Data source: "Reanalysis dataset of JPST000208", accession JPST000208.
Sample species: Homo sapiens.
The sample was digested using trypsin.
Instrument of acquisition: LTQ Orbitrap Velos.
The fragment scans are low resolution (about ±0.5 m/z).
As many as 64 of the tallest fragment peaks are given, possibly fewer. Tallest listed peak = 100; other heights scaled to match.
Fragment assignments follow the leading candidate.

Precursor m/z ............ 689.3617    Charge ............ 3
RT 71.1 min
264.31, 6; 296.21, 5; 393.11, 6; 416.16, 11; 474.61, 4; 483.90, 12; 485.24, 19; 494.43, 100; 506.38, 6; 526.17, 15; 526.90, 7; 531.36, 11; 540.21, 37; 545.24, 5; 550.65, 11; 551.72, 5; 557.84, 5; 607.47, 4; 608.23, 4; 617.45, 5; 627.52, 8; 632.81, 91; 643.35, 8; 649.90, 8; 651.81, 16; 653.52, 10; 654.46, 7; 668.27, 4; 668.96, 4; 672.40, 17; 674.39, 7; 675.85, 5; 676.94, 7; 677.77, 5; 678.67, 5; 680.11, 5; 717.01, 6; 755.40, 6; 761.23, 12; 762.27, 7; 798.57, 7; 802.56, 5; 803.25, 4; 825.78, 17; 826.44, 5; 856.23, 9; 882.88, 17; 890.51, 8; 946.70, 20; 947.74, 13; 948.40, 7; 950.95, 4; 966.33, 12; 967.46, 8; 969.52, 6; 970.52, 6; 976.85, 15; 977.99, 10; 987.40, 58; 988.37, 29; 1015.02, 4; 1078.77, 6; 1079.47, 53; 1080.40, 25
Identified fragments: y3 +LQR (416.16); y4 +E (545.24); y6 +DT (761.23); y8 +PE (987.40); y8++ (494.43); y9++ +L (550.65); y10++ +D (608.23); y11++ +S (651.81); b8 (966.33); b8++ (483.90); b9 +L (1079.47); b9++ (540.21); b11++ +PE (653.52); b15++ (882.88); b16++ +Q (946.70); y8-H2O++ (485.24); b8-H2O (948.40); b9-H2O++ (531.36); b14++ or y14++ (825.78); y6 isotope (762.27); b8 isotope (967.46); y8 isotope (988.37); b9 isotope (1080.40)
Shortlist:
1. FRLSLFSDLPEDTELQR (high)
Elemental formula: C92H144N24O30 | Theoretical neutral mass: 2065.0480 Da | Precursor mass error: +7.4 ppm | Intensity explained: 58% | Bond coverage: 9 of 16 | Protein's organism: Homo sapiens | Precursor neutral mass: 2065.063 Da | Order not shown by the fragments: F1-F6, P10-E11, D12-T13